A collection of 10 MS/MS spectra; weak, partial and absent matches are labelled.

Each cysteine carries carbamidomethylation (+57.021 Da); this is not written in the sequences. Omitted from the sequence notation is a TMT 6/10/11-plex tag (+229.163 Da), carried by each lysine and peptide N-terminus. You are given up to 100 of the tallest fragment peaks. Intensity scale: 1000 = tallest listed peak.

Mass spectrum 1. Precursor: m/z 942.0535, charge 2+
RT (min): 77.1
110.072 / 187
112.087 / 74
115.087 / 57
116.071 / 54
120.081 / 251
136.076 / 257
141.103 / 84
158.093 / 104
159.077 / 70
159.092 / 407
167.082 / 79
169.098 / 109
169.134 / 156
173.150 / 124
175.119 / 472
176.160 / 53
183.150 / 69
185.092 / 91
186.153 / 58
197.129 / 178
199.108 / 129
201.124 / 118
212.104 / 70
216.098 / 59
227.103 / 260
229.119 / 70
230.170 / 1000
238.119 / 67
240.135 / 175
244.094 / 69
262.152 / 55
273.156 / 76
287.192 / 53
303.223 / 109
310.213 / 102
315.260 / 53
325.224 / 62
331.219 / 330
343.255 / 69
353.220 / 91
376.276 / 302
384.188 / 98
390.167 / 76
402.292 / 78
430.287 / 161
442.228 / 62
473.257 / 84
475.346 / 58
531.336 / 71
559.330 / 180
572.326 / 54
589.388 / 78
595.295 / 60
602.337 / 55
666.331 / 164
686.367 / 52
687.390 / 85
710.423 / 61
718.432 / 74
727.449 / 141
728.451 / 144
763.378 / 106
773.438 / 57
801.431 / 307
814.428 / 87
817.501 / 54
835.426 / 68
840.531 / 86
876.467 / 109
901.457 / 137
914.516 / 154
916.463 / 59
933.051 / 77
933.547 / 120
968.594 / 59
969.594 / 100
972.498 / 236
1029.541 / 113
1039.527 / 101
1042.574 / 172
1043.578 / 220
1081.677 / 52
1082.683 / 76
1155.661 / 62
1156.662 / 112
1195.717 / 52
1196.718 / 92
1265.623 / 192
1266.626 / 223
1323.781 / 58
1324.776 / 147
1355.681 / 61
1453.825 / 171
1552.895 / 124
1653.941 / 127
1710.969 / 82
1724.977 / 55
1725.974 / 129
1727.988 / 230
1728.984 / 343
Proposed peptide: TVEQNIQLPAALLSR picked at isotope +1
Reliability: 99%
Alternatives: -
Cleavages seen: 10 of 14
Stretches of unproven order: P9-L13
Ion assignments:
m/z 175.119: y1
m/z 262.152: y2
m/z 727.449: y7
m/z 840.531: y8
m/z 968.594: y9
m/z 1081.677: y10
m/z 1195.717: y11
m/z 1323.781: y12
m/z 331.219: b1
m/z 430.287: b2
m/z 559.330: b3
m/z 687.390: b4
m/z 801.431: b5
m/z 914.516: b6
m/z 1042.574: b7
m/z 1155.661: b8
m/z 158.093: y1-NH3
m/z 710.423: y7-NH3
m/z 303.223: a1
m/z 402.292: a2
m/z 531.336: a3
m/z 773.438: a5
m/z 240.135: int(PAA)
m/z 353.220: int(LPAA)
m/z 112.087: imm R-NH3
m/z 230.170: tag ion
m/z 728.451: y7+i
m/z 969.594: y9+i
m/z 1043.578: b7+i
m/z 1082.683: y10+i
m/z 1156.662: b8+i
m/z 1196.718: y11+i
m/z 1324.776: y12+i

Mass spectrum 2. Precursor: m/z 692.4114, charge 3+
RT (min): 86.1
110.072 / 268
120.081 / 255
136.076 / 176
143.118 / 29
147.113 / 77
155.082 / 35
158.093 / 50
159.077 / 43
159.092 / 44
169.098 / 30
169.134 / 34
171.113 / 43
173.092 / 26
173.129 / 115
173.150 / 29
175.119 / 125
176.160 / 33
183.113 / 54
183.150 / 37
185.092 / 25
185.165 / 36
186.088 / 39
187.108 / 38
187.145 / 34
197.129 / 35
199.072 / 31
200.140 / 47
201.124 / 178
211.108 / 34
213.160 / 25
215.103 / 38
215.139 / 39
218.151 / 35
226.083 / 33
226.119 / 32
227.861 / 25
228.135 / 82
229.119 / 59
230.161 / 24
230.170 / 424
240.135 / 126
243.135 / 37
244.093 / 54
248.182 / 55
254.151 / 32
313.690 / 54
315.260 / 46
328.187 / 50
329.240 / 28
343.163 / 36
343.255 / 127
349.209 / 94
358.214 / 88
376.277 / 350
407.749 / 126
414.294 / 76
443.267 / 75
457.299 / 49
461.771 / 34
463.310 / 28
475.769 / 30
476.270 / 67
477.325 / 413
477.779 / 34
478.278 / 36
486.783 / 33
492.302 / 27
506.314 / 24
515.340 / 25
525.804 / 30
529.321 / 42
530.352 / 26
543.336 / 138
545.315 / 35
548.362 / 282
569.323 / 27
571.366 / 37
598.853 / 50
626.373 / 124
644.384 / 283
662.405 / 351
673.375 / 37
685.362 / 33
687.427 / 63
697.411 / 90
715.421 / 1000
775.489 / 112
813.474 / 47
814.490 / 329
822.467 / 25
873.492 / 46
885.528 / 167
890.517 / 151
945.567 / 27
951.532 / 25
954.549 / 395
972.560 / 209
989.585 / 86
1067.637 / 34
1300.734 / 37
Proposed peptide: IAETAVASIVDLNATK picked at isotope +1
Reliability: 99%
Alternatives: -
Cleavages seen: 15 of 15
Stretches of unproven order: none
Ion assignments:
m/z 376.277: y1
m/z 477.325: y2
m/z 548.362: y3
m/z 662.405: y4
m/z 775.489: y5
m/z 890.517: y6
m/z 989.585: y7
m/z 343.255: b1
m/z 414.294: b2
m/z 543.336: b3
m/z 644.384: b4
m/z 715.421: b5
m/z 814.490: b6
m/z 885.528: b7
m/z 972.560: b8
m/z 230.161: y2-H2O(2+)
m/z 530.352: y3-H2O
m/z 873.492: y6-NH3
m/z 486.783: y7-NH3(2+)
m/z 626.373: b4-H2O
m/z 697.411: b5-H2O
m/z 954.549: b8-H2O
m/z 1067.637: b9-H2O
m/z 315.260: a1
m/z 515.340: a3
m/z 687.427: a5
m/z 143.118: int(AV-CO)
m/z 155.082: int(TA-H2O)
m/z 158.093: int(NA-CO)
m/z 159.077: int(AS)
m/z 171.113: int(AV)
m/z 173.092: int(TA)
m/z 173.129: int(SI-CO)
m/z 183.113: int(SI-H2O)
m/z 185.165: int(IV-CO)
m/z 186.088: int(NA)
m/z 187.108: int(VD-CO)
m/z 200.140: int(LN-CO)
m/z 201.124: int(SI)
m/z 213.160: int(IV)
m/z 215.103: int(VD)
m/z 228.135: int(LN)
m/z 229.119: int(DL)
m/z 328.187: int(IVD)
m/z 343.163: int(DLN)
m/z 230.170: tag ion

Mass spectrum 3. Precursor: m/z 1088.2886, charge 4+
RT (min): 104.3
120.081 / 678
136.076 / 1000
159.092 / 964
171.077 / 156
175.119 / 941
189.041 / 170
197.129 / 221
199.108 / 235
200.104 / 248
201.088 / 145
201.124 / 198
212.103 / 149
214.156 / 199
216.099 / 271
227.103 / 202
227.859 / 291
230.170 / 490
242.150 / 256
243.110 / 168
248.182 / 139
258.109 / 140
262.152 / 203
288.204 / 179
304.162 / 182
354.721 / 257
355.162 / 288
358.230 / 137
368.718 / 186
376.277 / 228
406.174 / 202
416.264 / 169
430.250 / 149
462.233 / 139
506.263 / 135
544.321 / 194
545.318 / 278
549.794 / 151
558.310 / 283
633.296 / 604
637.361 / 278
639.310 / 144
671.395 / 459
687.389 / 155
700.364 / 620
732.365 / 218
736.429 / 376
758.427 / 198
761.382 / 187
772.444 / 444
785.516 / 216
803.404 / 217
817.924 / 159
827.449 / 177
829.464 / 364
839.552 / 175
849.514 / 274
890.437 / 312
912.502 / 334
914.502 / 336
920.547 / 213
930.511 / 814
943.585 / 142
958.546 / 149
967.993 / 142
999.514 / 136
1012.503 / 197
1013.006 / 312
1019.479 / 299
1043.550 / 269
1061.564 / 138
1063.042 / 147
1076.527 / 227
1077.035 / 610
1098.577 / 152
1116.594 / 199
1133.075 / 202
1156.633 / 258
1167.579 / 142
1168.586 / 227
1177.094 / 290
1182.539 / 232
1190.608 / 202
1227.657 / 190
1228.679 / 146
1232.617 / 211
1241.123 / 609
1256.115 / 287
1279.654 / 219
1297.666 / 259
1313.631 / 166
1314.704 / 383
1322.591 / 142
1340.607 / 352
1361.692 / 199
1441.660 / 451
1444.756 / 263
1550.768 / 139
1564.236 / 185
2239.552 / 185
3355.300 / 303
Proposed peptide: FM(ox)LVLASNTPEQFDYAIN(deam)DRLDEMVEFTLPGLEER picked at isotope +1
Reliability: 80%
Alternatives: -
Ion assignments:
m/z 175.119: y1
m/z 304.162: y2
m/z 700.364: y6
m/z 914.502: y8
m/z 1061.564: y9
m/z 1190.608: y10
m/z 1256.115: y21(2+)
m/z 1313.631: y22(2+)
m/z 1564.236: y26(2+)
m/z 637.361: b3
m/z 736.429: b4
m/z 849.514: b5
m/z 920.547: b6
m/z 1043.550: y9-H2O
m/z 506.263: b2-H2O
m/z 785.516: b5-CH4SO
m/z 943.585: b7-CH4SO
m/z 355.162: int(PEQ)
m/z 120.081: imm F
m/z 136.076: imm Y
m/z 230.170: tag ion

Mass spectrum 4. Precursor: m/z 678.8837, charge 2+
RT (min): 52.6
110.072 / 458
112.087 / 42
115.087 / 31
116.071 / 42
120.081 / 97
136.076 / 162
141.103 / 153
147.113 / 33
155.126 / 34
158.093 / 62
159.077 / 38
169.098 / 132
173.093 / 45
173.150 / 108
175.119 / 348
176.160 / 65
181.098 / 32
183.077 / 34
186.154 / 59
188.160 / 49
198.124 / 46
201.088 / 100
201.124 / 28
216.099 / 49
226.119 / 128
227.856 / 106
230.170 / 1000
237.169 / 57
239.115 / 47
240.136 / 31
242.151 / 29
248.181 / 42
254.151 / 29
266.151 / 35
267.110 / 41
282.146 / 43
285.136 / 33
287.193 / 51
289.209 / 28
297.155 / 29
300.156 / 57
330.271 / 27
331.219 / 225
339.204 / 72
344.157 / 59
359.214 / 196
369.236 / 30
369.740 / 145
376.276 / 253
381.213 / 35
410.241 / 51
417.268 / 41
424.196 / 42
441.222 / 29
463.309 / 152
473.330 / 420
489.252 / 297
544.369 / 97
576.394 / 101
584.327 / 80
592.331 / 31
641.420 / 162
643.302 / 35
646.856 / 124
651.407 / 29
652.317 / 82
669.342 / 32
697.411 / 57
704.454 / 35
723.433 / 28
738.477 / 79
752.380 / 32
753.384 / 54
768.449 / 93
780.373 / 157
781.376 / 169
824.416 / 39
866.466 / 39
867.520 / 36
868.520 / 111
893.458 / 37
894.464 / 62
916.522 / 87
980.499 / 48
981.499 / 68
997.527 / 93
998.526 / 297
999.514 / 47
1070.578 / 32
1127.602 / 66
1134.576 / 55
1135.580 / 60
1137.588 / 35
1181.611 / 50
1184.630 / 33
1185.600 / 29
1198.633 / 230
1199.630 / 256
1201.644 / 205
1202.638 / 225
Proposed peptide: GSDYQLSK picked at isotope +1
Reliability: 75%
Alternatives: -
Ion assignments:
m/z 376.276: y1
m/z 463.309: y2
m/z 576.394: y3
m/z 704.454: y4
m/z 867.520: y5
m/z 287.193: b1
m/z 489.252: b3
m/z 652.317: b4
m/z 780.373: b5
m/z 893.458: b6
m/z 980.499: b7
m/z 752.380: a5
m/z 136.076: imm Y
m/z 230.170: tag ion
m/z 753.384: a5+i
m/z 781.376: b5+i
m/z 868.520: y5+i
m/z 894.464: b6+i
m/z 981.499: b7+i

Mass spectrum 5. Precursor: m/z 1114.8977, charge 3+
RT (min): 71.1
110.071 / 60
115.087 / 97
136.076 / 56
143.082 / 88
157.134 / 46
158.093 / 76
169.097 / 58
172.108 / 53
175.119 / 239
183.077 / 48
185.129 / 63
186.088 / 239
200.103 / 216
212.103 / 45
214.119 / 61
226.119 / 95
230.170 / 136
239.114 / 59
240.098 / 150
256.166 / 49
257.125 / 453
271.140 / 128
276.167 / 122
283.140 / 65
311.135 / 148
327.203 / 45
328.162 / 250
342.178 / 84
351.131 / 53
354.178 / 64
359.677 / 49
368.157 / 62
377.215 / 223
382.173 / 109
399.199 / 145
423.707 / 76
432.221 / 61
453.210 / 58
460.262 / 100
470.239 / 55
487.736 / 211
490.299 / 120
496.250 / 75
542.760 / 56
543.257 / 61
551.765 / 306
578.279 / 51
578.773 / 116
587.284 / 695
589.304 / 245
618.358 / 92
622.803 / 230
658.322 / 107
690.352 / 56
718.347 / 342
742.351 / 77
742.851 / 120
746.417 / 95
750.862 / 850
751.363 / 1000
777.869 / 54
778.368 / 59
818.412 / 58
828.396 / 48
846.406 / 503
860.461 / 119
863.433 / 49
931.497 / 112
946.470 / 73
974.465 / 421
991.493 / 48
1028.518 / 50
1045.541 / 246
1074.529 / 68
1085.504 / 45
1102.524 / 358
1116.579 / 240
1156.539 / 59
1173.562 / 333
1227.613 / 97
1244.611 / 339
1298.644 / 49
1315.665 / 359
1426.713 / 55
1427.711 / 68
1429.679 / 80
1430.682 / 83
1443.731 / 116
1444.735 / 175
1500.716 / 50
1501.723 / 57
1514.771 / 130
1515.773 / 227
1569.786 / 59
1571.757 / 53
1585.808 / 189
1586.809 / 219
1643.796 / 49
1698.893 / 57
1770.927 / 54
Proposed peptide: TEEEQQQAAANAAAIAAQAQANANQQLTTR picked at isotope +2
Reliability: 99%
Alternatives: -
Cleavages seen: 25 of 29
Stretches of unproven order: T1-E2, A9-N11, A19-Q20
Ion assignments:
m/z 175.119: y1
m/z 276.167: y2
m/z 377.215: y3
m/z 490.299: y4
m/z 618.358: y5
m/z 746.417: y6
m/z 860.461: y7
m/z 931.497: y8
m/z 1045.541: y9
m/z 1116.579: y10
m/z 1315.665: y12
m/z 1443.731: y13
m/z 1514.771: y14
m/z 1585.808: y15
m/z 1698.893: y16
m/z 460.262: b2
m/z 589.304: b3
m/z 718.347: b4
m/z 846.406: b5
m/z 974.465: b6
m/z 1102.524: b7
m/z 1173.562: b8
m/z 1429.679: b11
m/z 1500.716: b12
m/z 1571.757: b13
m/z 158.093: y1-NH3
m/z 1028.518: y9-NH3
m/z 1227.613: y11-NH3
m/z 1298.644: y12-NH3
m/z 1426.713: y13-NH3
m/z 828.396: b5-H2O
m/z 1085.504: b7-NH3
m/z 1156.539: b8-NH3
m/z 690.352: a4
m/z 818.412: a5
m/z 946.470: a6
m/z 1074.529: a7
m/z 214.119: int(AAA)
m/z 256.166: int(AAI)
m/z 257.125: int(AAN)
m/z 271.140: int(QAA)
m/z 327.203: int(AAAI)
m/z 328.162: int(QQA)
m/z 342.178: int(QAAA)
m/z 399.199: int(QQAA)
m/z 230.170: tag ion
m/z 1427.711: y13-NH3+i
m/z 1430.682: b11+i
m/z 1444.735: y13+i
m/z 1501.723: b12+i
m/z 1515.773: y14+i
m/z 1586.809: y15+i

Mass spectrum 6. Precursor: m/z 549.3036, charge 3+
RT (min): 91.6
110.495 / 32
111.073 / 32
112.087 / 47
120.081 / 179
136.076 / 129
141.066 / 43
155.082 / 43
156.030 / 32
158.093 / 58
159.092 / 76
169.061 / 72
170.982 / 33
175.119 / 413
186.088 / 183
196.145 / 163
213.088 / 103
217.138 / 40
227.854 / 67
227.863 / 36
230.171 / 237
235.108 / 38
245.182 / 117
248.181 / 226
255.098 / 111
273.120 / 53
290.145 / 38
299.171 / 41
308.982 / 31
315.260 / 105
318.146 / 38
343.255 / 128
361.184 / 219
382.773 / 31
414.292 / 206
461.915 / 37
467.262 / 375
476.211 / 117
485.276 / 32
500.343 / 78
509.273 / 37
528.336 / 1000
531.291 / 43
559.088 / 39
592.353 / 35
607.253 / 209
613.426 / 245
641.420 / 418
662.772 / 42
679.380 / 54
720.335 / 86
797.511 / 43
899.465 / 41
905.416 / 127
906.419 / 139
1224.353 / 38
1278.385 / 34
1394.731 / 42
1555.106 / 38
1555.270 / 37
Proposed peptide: IANIVGQLMDADR picked at isotope +1
Reliability: 99%
Alternatives: -
Cleavages seen: 12 of 12
Stretches of unproven order: none
Ion assignments:
m/z 175.119: y1
m/z 290.145: y2
m/z 361.184: y3
m/z 476.211: y4
m/z 607.253: y5
m/z 720.335: y6
m/z 905.416: y8
m/z 343.255: b1
m/z 414.292: b2
m/z 528.336: b3
m/z 641.420: b4
m/z 797.511: b6
m/z 158.093: y1-NH3
m/z 273.120: y2-NH3
m/z 315.260: a1
m/z 500.343: a3
m/z 613.426: a4
m/z 186.088: int(AN)
m/z 299.171: int(ANI)
m/z 112.087: imm R-NH3
m/z 230.171: tag ion
m/z 906.419: y8+i

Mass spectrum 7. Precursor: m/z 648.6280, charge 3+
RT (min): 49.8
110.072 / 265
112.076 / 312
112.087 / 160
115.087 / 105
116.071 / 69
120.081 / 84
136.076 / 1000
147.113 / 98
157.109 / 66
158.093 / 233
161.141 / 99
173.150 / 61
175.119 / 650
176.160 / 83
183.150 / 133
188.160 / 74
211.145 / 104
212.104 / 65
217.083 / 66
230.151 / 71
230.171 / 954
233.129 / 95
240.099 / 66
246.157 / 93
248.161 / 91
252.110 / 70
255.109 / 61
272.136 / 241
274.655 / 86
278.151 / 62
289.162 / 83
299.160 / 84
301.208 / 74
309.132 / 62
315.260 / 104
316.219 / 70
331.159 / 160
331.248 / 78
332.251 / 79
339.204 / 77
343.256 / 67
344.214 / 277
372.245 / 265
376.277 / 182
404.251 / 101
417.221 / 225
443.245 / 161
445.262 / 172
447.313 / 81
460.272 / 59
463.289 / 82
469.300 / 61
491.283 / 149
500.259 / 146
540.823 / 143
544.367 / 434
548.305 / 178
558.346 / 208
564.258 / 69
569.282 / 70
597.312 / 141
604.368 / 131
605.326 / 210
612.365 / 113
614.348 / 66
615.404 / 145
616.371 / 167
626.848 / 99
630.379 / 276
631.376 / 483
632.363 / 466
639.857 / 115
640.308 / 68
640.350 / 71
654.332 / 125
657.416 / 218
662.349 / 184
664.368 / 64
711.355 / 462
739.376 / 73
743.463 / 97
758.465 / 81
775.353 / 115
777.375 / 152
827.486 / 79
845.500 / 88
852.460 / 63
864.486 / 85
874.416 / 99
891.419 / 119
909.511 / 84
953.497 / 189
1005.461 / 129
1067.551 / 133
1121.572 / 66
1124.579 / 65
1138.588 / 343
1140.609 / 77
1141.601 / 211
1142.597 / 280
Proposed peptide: NFGGGN(deam)NNYGGPM(ox)GANR picked at isotope +1
Reliability: 85%
Alternatives: -
Cleavages seen: 14 of 16
Stretches of unproven order: G14-A15
Ion assignments:
m/z 175.119: y1
m/z 289.162: y2
m/z 417.221: y4
m/z 564.258: y5
m/z 331.159: y6(2+)
m/z 775.353: y8
m/z 344.214: b1
m/z 491.283: b2
m/z 548.305: b3
m/z 605.326: b4
m/z 662.349: b5
m/z 777.375: b6
m/z 891.419: b7
m/z 1005.461: b8
m/z 157.109: y1-H2O
m/z 158.093: y1-NH3
m/z 272.136: y2-NH3
m/z 500.259: y5-CH4SO
m/z 597.312: y6-CH4SO
m/z 299.160: y6-CH4SO(2+)
m/z 654.332: y7-CH4SO
m/z 711.355: y8-CH4SO
m/z 874.416: y9-CH4SO
m/z 316.219: a1
m/z 463.289: a2
m/z 212.104: int(GGP)
m/z 112.087: imm R-NH3
m/z 120.081: imm F
m/z 136.076: imm Y
m/z 230.171: tag ion

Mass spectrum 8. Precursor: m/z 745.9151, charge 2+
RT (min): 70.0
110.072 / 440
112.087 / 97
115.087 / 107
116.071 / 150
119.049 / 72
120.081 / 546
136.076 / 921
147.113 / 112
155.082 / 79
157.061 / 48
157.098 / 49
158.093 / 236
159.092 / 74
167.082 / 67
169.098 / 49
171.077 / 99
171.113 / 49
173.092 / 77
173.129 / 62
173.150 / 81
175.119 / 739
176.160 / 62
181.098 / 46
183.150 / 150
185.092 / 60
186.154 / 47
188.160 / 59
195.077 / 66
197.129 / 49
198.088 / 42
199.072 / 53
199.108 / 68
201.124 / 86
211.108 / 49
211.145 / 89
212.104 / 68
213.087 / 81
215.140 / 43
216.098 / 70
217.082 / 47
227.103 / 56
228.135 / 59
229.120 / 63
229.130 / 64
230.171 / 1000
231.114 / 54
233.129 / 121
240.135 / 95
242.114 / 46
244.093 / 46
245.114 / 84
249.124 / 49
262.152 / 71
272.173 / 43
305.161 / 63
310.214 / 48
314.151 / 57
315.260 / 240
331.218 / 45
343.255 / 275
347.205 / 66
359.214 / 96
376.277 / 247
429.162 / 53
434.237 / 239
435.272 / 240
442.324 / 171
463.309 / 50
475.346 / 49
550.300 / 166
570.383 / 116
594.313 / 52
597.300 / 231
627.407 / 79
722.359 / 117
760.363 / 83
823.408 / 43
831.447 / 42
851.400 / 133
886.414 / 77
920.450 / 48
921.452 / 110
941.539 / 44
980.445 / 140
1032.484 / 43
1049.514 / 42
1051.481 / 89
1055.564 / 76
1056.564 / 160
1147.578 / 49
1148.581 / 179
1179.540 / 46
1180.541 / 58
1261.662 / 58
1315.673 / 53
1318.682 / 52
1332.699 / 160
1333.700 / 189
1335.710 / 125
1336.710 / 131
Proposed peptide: IVQGPTDDIFR picked at isotope +1
Reliability: 99%
Alternatives: -
Cleavages seen: 7 of 10
Stretches of unproven order: P5-D7, I9-F10
Ion assignments:
m/z 175.119: y1
m/z 435.272: y3
m/z 550.300: y4
m/z 920.450: y8
m/z 1147.578: y10
m/z 343.255: b1
m/z 442.324: b2
m/z 570.383: b3
m/z 627.407: b4
m/z 1055.564: b8
m/z 158.093: y1-NH3
m/z 305.161: y2-NH3
m/z 315.260: a1
m/z 429.162: int(PTDD)
m/z 112.087: imm R-NH3
m/z 120.081: imm F
m/z 230.171: tag ion
m/z 921.452: y8+i
m/z 1056.564: b8+i
m/z 1148.581: y10+i

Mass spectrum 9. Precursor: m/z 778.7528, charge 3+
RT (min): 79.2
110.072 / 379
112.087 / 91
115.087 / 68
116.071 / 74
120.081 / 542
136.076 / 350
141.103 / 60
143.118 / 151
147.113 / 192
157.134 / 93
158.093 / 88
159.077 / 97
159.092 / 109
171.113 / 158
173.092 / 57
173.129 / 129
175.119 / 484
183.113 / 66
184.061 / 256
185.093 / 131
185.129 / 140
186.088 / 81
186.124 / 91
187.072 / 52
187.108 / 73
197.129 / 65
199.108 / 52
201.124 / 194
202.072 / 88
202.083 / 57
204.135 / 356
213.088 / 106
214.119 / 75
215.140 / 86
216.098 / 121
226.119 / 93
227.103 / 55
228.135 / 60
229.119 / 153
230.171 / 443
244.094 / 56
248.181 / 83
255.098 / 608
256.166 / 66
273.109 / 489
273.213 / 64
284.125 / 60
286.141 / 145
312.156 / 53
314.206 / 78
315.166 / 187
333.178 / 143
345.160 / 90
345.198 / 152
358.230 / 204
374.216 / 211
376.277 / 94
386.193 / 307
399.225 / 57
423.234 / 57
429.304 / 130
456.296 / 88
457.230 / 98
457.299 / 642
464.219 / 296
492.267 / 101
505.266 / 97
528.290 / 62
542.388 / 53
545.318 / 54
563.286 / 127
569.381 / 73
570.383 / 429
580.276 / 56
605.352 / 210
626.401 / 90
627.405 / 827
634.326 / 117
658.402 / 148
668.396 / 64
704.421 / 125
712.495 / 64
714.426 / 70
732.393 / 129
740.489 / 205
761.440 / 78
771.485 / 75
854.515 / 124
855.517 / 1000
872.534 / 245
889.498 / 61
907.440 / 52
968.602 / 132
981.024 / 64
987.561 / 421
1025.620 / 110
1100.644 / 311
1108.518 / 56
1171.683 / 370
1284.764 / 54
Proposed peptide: DFLVGQLTAQADRLSDQAR picked at isotope +1
Reliability: 85%
Alternatives: -
Cleavages seen: 9 of 18
Stretches of unproven order: L7-D12, R13-D16, Q17-A18
Ion assignments:
m/z 175.119: y1
m/z 374.216: y3
m/z 423.234: y7(2+)
m/z 345.198: b1
m/z 492.267: b2
m/z 605.352: b3
m/z 704.421: b4
m/z 761.440: b5
m/z 889.498: b6
m/z 158.093: y1-NH3
m/z 112.087: imm R-NH3
m/z 120.081: imm F
m/z 230.171: tag ion

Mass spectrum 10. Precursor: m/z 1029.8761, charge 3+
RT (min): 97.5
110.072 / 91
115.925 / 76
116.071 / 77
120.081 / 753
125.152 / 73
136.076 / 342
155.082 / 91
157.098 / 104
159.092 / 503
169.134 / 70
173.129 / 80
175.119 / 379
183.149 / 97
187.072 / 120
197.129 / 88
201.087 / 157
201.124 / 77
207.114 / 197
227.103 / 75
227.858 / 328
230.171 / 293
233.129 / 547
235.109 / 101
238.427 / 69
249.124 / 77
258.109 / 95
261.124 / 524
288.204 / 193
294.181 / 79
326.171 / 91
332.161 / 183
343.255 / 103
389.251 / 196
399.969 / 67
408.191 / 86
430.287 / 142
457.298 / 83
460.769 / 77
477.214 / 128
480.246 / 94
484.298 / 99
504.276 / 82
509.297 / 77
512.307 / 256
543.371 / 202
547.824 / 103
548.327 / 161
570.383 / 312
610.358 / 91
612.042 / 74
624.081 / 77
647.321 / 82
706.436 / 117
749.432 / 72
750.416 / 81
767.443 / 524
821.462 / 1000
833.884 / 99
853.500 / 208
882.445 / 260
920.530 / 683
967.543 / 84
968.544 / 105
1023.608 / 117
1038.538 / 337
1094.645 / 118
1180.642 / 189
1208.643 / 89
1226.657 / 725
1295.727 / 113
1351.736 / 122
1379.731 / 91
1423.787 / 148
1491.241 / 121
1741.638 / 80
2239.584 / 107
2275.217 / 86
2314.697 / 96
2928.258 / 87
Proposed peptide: LSLYDVPYFSFEGIPYAQPPVGELR picked at isotope +1
Reliability: 90%
Alternatives: -
Cleavages seen: 11 of 24
Stretches of unproven order: P7-Y8, F9-I14, P15-Q18, P19-E23
Ion assignments:
m/z 175.119: y1
m/z 288.204: y2
m/z 767.443: y7
m/z 1226.657: y11
m/z 343.255: b1
m/z 430.287: b2
m/z 543.371: b3
m/z 706.436: b4
m/z 821.462: b5
m/z 920.530: b6
m/z 1180.642: b8
m/z 749.432: y7-H2O
m/z 750.416: y7-NH3
m/z 1208.643: y11-H2O
m/z 1379.731: y13-NH3
m/z 294.181: int(PPV)
m/z 332.161: int(PYA)
m/z 408.191: int(PYF)
m/z 480.246: int(PPVGE)
m/z 120.081: imm F
m/z 136.076: imm Y
m/z 230.171: tag ion

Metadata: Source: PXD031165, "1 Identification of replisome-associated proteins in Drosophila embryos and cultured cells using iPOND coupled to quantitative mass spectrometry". organism=Drosophila melanogaster. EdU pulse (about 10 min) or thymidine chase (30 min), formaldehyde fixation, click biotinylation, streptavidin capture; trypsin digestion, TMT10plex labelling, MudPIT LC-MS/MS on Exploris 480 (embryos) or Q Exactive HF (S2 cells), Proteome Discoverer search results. Conditions of this sample: extract: iPOND streptavidin pull-down of EdU-labelled nascent chromatin; multiplexed conditions: EdU pulse and thymidine chase replicates. Digestion was done with trypsin. Fragmented by HCD.